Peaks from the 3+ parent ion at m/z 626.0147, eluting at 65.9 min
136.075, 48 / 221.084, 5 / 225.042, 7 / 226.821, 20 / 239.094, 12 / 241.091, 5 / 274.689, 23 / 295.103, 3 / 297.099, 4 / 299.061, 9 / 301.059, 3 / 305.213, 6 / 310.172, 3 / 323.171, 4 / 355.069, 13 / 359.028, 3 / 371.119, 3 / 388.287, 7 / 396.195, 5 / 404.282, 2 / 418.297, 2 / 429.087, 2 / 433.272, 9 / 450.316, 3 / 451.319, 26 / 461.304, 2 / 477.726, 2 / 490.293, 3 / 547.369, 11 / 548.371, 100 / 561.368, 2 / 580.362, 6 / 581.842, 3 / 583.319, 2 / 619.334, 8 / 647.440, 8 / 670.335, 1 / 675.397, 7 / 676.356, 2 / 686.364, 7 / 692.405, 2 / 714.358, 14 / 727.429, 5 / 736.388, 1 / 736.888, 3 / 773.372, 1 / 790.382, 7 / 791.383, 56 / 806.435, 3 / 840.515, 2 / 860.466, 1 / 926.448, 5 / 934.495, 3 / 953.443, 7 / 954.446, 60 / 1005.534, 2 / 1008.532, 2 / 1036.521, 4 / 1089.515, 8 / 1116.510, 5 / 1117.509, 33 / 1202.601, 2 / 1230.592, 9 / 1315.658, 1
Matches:
#1 RVPETMPPQLFEK[TMTpro] (90%)
Modified residues: a TMTpro tag on K13; Monoisotopic mass: 1875.0249 Da; Share of listed intensity explained: 13%
Assigned peaks:
mz,ion
451.319,y1
580.362,y2
727.429,y3
840.515,y4
581.842,y7^2+
860.466,y12^2+
583.319,b5
714.358,b6
1036.521,b9
686.364,a6
1008.532,a9
305.213,whole tag

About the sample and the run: Protein digestion was performed with trypsin. Instrument for these spectra: Orbitrap Fusion Lumos.